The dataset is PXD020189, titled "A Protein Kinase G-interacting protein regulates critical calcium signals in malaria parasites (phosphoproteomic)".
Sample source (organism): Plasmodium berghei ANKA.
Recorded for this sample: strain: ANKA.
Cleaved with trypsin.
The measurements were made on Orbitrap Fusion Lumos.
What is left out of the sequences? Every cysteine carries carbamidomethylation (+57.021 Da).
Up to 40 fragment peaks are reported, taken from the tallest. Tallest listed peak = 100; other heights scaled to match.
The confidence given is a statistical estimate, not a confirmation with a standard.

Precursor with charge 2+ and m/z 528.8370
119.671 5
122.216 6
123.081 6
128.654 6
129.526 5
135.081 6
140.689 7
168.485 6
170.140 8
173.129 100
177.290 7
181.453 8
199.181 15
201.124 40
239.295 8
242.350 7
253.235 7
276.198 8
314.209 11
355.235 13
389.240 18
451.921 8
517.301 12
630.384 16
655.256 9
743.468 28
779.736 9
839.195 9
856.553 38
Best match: SILLIQLEK, confident
Modified residues: none; Elemental formula: C49H89N11O14; Monoisotopic mass: 1055.6590 Da; Explained intensity: 64%; Bonds covered: 5 of 8; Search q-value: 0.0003; From protein: Uncharacterized protein (PBANKA_0311600, A0A509AEZ1); Location: 919-927; Protein's organism: Plasmodium berghei
Peaks accounted for: a2 173.129, b2 201.124, b3 314.209, int(LIQ) 355.235, y3 389.240, y4 517.301, y5 630.384, y6 743.468, y7 856.553